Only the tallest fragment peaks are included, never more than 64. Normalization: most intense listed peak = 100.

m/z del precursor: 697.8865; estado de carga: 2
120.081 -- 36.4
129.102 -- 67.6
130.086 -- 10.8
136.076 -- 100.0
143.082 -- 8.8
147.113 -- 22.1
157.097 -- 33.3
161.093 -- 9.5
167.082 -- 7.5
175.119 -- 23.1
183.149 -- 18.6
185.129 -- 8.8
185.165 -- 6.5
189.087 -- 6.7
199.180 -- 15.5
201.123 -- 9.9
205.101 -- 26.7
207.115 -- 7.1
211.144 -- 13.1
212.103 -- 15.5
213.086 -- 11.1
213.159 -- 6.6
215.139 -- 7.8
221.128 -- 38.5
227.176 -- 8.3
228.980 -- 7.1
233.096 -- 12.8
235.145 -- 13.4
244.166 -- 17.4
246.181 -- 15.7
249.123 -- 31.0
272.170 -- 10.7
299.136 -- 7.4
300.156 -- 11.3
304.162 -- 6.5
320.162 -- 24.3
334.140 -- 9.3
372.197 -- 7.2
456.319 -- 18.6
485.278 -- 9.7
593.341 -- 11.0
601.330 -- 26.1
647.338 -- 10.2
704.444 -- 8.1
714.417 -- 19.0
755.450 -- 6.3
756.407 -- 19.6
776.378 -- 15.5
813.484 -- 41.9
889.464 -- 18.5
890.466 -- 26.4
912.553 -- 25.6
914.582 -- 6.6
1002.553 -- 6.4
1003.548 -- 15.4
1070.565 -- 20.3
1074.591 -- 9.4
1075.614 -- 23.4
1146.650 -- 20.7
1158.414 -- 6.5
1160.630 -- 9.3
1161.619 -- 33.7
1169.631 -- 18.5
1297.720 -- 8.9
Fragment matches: 175.119 y1 +R, 601.330 y5, 714.417 y6 +L, 813.484 y7 +V, 912.553 y8 +V, 1075.614 y9 +Y, 1146.650 y10 +A, 249.123 b2 +TF, 320.162 b3 +A, 221.128 a2, 120.081 imm F, 136.076 imm Y
Top candidate: TFAYVVLPESLR (99%)
Chemical formula: C66H103N15O18
Theoretical neutral mass: 1393.7606 Da
Precursor mass error: -1.5 ppm
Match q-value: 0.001
Stretches of unproven order: T1-F2, P8-L11
Another precursor seems to contribute: STYVDDIKVNSLYATFVR (3+), giving 189.087 b2, 593.341 y5, 756.407 y6, 1070.565 y9, 1169.631 y10, 1297.720 y11

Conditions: Sample conditions: organism: Metallosphaera javensis and Candidatus Micrarchaeota ARM-1; material: whole cells; treatment: co-culture with symbiont ARM-1. Digestion was done with trypsin. The mass spectrometer used was Orbitrap Exploris 480, with HCD as the fragmentation method.